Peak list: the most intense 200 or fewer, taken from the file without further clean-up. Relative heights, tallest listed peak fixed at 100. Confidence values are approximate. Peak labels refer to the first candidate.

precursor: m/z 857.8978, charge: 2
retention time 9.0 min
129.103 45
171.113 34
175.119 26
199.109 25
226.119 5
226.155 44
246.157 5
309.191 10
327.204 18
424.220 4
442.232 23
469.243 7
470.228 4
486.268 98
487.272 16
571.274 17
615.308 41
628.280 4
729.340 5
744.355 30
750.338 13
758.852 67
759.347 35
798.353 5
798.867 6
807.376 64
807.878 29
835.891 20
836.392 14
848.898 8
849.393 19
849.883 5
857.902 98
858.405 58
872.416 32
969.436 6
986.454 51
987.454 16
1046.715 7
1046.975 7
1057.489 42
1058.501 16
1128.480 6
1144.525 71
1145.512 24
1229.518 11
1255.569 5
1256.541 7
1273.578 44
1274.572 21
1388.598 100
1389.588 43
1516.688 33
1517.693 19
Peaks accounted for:
1388.598 y12
486.268 y4
857.902 prec²⁺
1144.525 y10
758.852 y13²⁺
807.376 y14²⁺
858.405 prec²⁺ 13C
986.454 y8
226.155 int. PK
1273.578 y11
1057.489 y9
615.308 y5
759.347 y13²⁺ 13C
171.113 a2
1516.688 y13
872.416 y7
744.355 y6
807.878 y14²⁺ 13C
175.119 y1
199.109 b2
442.232 b4
1274.572 y11 13C
1517.693 y13 13C
849.393 prec-NH3²⁺
327.204 b3
571.274 b5
987.454 y8 13C
1058.501 y9 13C
487.272 y4 13C
750.338 y13-NH3²⁺
1229.518 b11
309.191 b3-H2O
848.898 prec-H2O²⁺
1256.541 y11-NH3
469.243 y4-NH3
969.436 y8-NH3
798.867 y14-NH3²⁺
1255.569 y11-H2O
246.157 y2
729.340 b7
628.280 y11-H2O²⁺
470.228 int. PKDE
424.220 b4-H2O
Candidate: TPKDESANQEEPE[Methyl]AR - 0.90
Mods: methylation on E13
Molecular formula: C69H111N21O30
Error: +0.3 ppm
Explained intensity: 88%
Backbone bonds with an ion: 13 of 14
Protein match: Vasodilator-stimulated phosphoprotein (VASP, P50552)
Position in protein: 284-298
Taxon: Homo sapiens
Precursor neutral mass: 1713.781 Da
Order taken from the database: P12-E13

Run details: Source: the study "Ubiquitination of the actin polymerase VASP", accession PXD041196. The sample originates from Homo sapiens. Recorded for this sample: strain: HEK293; material: immunoprecipitated Myc-VASP gel band; genotype: overexpression of Myc-tagged human VASP; treatment: MG-132; dose: 10 µM; time: 1 h; extract: Myc immunoprecipitation. Digestion protease: trypsin. Spectra were acquired by HCD fragmentation; the instrument was Q Exactive HF.